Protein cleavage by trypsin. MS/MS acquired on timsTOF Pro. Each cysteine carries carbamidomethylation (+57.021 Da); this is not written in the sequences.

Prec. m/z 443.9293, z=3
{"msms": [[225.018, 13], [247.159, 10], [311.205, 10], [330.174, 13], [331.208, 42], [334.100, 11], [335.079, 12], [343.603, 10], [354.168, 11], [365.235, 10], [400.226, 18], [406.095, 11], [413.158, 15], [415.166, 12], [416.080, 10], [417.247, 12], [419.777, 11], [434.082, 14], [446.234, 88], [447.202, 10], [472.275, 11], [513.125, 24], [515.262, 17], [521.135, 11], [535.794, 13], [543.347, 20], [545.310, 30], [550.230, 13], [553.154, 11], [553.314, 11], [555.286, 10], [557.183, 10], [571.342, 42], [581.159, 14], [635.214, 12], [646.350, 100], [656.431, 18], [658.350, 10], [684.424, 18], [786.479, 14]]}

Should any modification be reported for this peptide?
Yes, deamidation on N9.

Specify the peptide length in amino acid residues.
Residues: 12.

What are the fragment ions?
y3 +GVR at 331.208; y4 +N(deam) at 446.234; y6 +TV at 646.350; b4 at 472.275; b5 +V at 571.342; b6 +I at 684.424; y10-18^2 at 535.794; a5 at 543.347; a6 at 656.431

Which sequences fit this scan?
{"KITEVITVN(deam)GVR": 0.99}

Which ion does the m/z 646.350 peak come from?
The signal at m/z 646.350 is annotated y6: the last 6 residues (TVNGVR), charge 1+.